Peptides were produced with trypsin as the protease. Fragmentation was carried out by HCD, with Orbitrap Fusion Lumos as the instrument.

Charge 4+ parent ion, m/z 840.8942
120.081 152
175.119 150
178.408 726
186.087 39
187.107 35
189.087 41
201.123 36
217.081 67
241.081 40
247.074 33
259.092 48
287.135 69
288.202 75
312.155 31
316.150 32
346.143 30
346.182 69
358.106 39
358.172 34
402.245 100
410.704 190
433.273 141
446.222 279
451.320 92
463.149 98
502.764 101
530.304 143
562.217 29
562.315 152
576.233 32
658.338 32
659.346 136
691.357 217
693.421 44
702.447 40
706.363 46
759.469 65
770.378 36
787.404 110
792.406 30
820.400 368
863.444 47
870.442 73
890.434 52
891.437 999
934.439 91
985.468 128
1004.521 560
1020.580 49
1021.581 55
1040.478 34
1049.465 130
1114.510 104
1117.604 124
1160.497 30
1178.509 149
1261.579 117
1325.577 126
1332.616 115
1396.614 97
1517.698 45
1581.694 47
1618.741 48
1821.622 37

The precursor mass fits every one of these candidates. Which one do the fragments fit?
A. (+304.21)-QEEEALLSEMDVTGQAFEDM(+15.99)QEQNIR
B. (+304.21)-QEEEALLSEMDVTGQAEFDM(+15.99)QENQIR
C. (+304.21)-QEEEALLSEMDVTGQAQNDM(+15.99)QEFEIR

Answer: A ((+304.21)-QEEEALLSEMDVTGQAFEDM(+15.99)QEQNIR).

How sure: firm
Interpreted peaks:
* 120.081 = imm. F
* 175.119 = y1
* 186.087 = int. GQ
* 189.087 = int. SE-28
* 201.123 = int. LS
* 217.081 = int. SE
* 241.081 = int. EE-18
* 247.074 = int. MD
* 259.092 = int. EE
* 287.135 = int. TGQ
* 288.202 = y2
* 316.150 = int. DVT
* 346.143 = int. MDV
* 358.172 = int. TGQA
* 402.245 = y3
* 433.273 = b1
* 463.149 = int. SEMD
* 530.304 = y4
* 562.315 = b2
* 659.346 = y5
* 691.357 = b3
* 770.378 = y6-17
* 787.404 = y6
* 792.406 = a4
* 820.400 = b4
* 863.444 = a5
* 870.442 = y7-64
* 891.437 = b5
* 934.439 = y7
* 985.468 = y8-64
* 1004.521 = b6
* 1049.465 = y8
* 1114.510 = y9-64
* 1117.604 = b7
* 1160.497 = y9-18
* 1178.509 = y9
* 1261.579 = y10-64
* 1325.577 = y10
* 1332.616 = y11-64
* 1396.614 = y11
* 1517.698 = y13-64
* 1581.694 = y13
* 1618.741 = y14-64